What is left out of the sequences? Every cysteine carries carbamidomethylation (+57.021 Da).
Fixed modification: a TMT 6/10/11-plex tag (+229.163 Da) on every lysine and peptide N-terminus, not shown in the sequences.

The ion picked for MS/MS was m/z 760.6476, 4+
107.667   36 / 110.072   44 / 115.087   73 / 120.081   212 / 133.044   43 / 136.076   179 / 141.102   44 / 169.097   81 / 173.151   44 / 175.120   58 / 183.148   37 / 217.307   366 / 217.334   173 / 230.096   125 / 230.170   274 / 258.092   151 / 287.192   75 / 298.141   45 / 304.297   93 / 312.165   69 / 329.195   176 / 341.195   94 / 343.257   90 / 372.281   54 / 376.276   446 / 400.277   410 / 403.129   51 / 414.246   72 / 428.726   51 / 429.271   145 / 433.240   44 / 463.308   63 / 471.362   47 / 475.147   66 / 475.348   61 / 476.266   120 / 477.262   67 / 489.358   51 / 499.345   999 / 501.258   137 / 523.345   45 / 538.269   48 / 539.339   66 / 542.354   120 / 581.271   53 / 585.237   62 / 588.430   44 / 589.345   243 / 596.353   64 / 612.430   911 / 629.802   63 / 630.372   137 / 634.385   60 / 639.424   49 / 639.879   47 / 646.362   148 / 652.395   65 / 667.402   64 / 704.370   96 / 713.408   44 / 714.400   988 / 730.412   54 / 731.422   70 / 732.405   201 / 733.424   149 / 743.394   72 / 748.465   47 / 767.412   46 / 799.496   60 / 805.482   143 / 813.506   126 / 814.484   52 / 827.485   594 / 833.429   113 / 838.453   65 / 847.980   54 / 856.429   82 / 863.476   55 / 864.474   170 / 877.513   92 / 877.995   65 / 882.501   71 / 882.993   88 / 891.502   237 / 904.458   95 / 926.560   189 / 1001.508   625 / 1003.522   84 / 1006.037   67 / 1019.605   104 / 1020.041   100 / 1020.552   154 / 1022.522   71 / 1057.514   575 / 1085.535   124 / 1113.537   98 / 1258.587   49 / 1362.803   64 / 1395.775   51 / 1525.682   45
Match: GAALGDLVPSRPPSFSPCPAEDLFPGR
Reliability: confident, 99%
Chemical formula: C133[13C]4H212N35[15N]O40S | Mass error: +4.1 ppm | Cleavages seen: 17 of 26 | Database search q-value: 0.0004 | Observed mass: 3038.561 Da | Stretches of unproven order: G5-D6, P9-F15, P25-G26
Labelled peaks: [(175.120, "y1"), (329.195, "y3"), (476.266, "y4"), (589.345, "y5"), (704.370, "y6"), (833.429, "y7"), (904.458, "y8"), (1001.508, "y9"), (501.258, "y9²⁺"), (581.271, "y10²⁺"), (1258.587, "y11"), (629.802, "y11²⁺"), (1057.514, "y19²⁺"), (287.192, "b1"), (429.271, "b3"), (542.354, "b4"), (714.400, "b6"), (827.485, "b7"), (926.560, "b8"), (847.980, "b15²⁺"), (891.502, "b16²⁺"), (1020.041, "b18²⁺"), (312.165, "y3-NH3"), (882.501, "b16-H2O²⁺"), (882.993, "b16-NH3²⁺"), (799.496, "a7"), (298.141, "internal-PAE"), (341.195, "internal-PSR"), (120.081, "imm F"), (133.044, "imm C(cam)"), (230.170, "whole tag")]

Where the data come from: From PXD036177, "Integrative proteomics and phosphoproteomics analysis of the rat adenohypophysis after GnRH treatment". The sample was obtained from Rattus norvegicus. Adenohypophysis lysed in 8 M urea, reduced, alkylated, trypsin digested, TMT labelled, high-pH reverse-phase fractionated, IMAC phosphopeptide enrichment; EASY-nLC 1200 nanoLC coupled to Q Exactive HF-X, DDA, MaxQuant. Sample conditions: material: adenohypophysis; multiplexed conditions: negative control and GnRH (gonadorelin) treated. Proteins were subjected to digestion with trypsin. Frag. method: HCD.